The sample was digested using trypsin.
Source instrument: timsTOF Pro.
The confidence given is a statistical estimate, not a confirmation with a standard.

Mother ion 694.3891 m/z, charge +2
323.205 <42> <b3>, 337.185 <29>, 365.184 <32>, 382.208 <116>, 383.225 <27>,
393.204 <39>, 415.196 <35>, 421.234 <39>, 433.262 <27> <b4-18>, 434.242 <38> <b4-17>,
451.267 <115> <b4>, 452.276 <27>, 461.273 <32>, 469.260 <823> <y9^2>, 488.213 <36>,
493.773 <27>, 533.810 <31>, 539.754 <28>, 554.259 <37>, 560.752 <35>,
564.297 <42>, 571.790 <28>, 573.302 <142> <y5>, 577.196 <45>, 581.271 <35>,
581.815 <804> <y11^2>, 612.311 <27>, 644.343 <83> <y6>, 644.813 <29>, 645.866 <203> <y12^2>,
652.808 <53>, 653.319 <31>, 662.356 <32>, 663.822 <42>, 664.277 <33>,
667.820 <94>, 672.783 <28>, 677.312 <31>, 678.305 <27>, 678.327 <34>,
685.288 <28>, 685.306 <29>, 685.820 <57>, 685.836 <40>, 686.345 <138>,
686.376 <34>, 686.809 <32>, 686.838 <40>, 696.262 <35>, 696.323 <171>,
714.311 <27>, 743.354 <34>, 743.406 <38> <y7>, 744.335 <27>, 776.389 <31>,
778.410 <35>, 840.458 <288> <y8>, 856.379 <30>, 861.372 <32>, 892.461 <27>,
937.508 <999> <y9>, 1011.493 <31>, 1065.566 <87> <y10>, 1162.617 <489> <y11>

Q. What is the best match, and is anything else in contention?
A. PKPQPPVAEATPR, near certain

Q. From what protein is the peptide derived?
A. Septin-9 (SEPTIN9, Q9UHD8), residues 225 to 237.

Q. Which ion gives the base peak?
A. The annotation at m/z 937.508 is y9, which stands for the last 9 residues (PPVAEATPR), charge 1+.